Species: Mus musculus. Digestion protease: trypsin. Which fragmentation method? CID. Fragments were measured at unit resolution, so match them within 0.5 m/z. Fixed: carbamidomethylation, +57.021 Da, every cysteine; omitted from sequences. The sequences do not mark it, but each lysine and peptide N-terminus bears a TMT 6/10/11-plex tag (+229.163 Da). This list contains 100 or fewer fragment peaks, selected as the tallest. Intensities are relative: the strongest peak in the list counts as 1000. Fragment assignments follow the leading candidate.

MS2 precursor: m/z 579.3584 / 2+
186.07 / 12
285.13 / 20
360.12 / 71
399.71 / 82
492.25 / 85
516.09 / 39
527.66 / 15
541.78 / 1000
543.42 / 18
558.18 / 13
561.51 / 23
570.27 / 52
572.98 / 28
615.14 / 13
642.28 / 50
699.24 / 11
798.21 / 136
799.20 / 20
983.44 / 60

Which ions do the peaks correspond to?
- 360.12: y(4)
- 516.09: y(6) +GV
- 642.28: b(4)
- 699.24: b(5) +G
- 983.44: b(8) +VGQ
- 285.13: y(3)-H2O
- 798.21: b(6) or y(9)-NH3
- 570.27: precursor-H2O^2

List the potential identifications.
{"ITVVGVGQVG": "99%"}